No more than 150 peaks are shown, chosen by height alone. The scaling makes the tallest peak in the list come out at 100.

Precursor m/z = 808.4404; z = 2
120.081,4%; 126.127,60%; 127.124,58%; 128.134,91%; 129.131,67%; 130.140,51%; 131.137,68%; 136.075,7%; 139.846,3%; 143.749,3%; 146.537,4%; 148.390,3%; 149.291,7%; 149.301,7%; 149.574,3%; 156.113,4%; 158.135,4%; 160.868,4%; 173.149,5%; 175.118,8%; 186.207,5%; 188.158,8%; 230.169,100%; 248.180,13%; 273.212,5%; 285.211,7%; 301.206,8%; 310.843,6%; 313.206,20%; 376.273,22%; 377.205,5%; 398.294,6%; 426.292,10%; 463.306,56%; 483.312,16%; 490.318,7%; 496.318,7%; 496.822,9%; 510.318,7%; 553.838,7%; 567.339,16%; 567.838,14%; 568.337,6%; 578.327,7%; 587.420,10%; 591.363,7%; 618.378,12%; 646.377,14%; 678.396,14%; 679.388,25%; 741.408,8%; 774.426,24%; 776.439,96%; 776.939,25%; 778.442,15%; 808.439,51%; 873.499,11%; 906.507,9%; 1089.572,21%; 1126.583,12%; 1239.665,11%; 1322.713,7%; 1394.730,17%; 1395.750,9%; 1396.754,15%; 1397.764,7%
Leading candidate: [TMT6plex]-M[Oxidation]LGYQVTDSK[TMT6plex] [99%]
Mods: a TMT 6/10/11-plex tag on the N-terminus, oxidation on M1 and a TMT 6/10/11-plex tag on K10
Calculated mass: 1614.8693 Da
Intensity explained: 72%
Order taken from the database: G3-Y4
Peak annotations:
376.273,y1
463.306,y2
578.327,y3
679.388,y4
778.442,y5
906.507,y6
1126.583,y8
1239.665,y9
377.205,b1
483.312,b3-CH4SO
774.426,b5-CH4SO
873.499,b6-CH4SO
1089.572,b8-CH4SO
776.439,precursor-CH4SO^2
808.439,precursor^2
136.075,Imm-Y
230.169,cleaved tag
126.127,reporter
127.124,reporter
128.134,reporter
129.131,reporter
130.140,reporter
131.137,reporter
776.939,precursor-CH4SO^2 M+1

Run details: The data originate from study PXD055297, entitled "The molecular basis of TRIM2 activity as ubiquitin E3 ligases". The study's record names Homo sapiens and Mus musculus. Sample conditions: method: TMT isobaric labelling, high pH reversed-phase fractionation, nanoLC-MS/MS DDA; fraction: fraction 3. Proteolysis: trypsin. These are HCD spectra.